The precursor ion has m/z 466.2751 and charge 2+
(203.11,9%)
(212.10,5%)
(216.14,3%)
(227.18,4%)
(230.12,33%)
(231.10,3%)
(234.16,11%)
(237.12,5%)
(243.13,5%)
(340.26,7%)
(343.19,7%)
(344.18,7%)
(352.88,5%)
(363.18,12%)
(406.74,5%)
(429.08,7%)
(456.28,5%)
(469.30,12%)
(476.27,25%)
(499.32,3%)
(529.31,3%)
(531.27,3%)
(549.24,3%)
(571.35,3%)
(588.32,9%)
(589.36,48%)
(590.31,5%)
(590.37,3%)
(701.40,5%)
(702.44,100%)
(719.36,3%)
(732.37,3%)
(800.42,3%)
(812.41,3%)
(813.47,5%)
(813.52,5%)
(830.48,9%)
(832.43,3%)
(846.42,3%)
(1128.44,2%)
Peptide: TQIILESK (near certain, 98%)
Molecular formula: C41H74N10O14
Monoisotopic mass: 930.5386 Da
Precursor error: -3.2 ppm
Explained intensity: 68%
Cleavages seen: 4 of 7
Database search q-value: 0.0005
Neutral mass: 930.536 Da
Residues whose order the peaks leave open: L5-K8
Interpreted peaks:
mz,ion
702.44,y6
589.36,y5
230.12,b2
476.27,y4
469.30,int IILE
830.48,y7
343.19,b3
340.26,int IIL
212.10,b2-H2O
406.74,y7-H2O++
456.28,b4
243.13,int LE
813.47,y7-NH3
227.18,int II
571.35,y5-H2O

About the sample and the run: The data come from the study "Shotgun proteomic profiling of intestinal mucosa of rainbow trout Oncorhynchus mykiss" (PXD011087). The sample material stems from Oncorhynchus mykiss. Sample conditions: material: posterior intestinal mucosa; treatment: mock exposure (sterile tryptic soya broth); time: 3 days post exposure; extract: FASP tryptic digest. For digestion, trypsin was used. The measurements were made on TripleTOF 5600.